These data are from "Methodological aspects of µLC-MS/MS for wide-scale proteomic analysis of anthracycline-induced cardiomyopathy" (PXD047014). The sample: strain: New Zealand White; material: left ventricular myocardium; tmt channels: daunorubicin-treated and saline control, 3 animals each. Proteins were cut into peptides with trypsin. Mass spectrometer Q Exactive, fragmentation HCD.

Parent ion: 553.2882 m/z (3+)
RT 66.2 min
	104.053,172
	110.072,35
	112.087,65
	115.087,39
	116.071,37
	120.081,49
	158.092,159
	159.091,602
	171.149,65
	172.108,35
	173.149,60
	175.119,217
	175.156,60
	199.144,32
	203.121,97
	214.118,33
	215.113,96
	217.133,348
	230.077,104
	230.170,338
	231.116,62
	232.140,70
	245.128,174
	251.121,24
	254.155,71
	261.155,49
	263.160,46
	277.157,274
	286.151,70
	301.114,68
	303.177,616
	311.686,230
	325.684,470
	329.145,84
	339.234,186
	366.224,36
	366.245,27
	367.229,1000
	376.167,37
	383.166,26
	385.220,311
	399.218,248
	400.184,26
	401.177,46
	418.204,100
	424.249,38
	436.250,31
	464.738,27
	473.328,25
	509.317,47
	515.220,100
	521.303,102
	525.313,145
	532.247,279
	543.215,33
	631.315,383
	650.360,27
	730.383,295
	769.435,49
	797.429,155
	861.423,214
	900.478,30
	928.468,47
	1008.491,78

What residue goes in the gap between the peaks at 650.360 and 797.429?
Difference 147.069, in line with phenylalanine (F) (residue mass 147.068).

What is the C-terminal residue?
Arginine, R.

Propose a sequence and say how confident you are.
1) [TMT6plex]-HWPFMVVNDAGR - high

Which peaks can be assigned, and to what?
Imm-M (104.053) | Imm-H (110.072) | Imm-R-NH3 (112.087) | Imm-F (120.081) | y1-NH3 (158.092) | Imm-W (159.091) | int(VV-CO) (171.149) | y1 (175.119) | int(VV) (199.144) | int(MV-CO) (203.121) | int(VN) (214.118) | y2-NH3 (215.113) | int(PF-CO) (217.133) | int(ND) (230.077) | intact tag (230.170) | int(MV) (231.116) | y2 (232.140) | int(PF) (245.128) | b2 2+ (277.157) | y3-NH3 (286.151) | int(NDA) (301.114) | y3 (303.177) | b3 2+ (325.684) | int(VND) (329.145) | a1 (339.234) | b1 (367.229) | int(PFM) (376.167) | b4 2+ (399.218) | int(VNDA) (400.184) | y4-NH3 (401.177) | y4 (418.204) | b5 2+ (464.738) | y5-NH3 (515.220) | a2 (525.313) | y5 (532.247) | y6 (631.315) | b3 (650.360) | y7 (730.383) | a4 (769.435) | b4 (797.429) | y8 (861.423) | a5 (900.478) | b5 (928.468) | y9 (1008.491)

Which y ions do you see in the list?
y1, y2, y3, y4, y5, y6, y7, y8 and y9.

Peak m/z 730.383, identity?
m/z 730.383 is y7: the last 7 residues (VVNDAGR), charge 1+.

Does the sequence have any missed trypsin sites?
No site was missed.